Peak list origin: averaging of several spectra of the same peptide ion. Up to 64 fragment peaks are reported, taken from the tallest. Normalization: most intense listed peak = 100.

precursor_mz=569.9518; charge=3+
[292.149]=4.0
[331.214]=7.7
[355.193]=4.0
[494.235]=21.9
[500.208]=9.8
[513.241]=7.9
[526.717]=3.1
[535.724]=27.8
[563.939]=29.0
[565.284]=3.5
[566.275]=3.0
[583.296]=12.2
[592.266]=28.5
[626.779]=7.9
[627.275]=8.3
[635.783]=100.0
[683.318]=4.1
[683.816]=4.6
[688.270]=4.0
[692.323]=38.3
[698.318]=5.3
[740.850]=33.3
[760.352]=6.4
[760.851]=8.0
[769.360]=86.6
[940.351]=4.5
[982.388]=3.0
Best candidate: GLGPISLAGEDDHDRR
ID confidence: very high
Mods: none | Bond coverage: 10 of 15 | Order not shown by the fragments: G1-L2, G9-D11, H13-D14
Assignments: 635.783 y11(2+), 769.360 y14(2+), 692.323 y12(2+), 740.850 y13(2+), 563.939 precursor-H2O(3+), 592.266 y10(2+), 535.724 y9(2+), 494.235 y13(3+), 583.296 y4, 500.208 y8(2+), 627.275 y11-NH3(2+), 760.851 y14-NH3(2+), 626.779 y11-H2O(2+), 513.241 y14(3+), 331.214 y2, 760.352 y14-H2O(2+), 698.318 y5, 683.816 y12-NH3(2+), 683.318 y12-H2O(2+), 355.193 int GPIS, 292.149 y4(2+), 565.284 y4-H2O, 526.717 y9-H2O(2+), 566.275 y4-NH3, 982.388 y8-NH3

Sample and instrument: Sample organism: Zea mays. Fragmented using CID.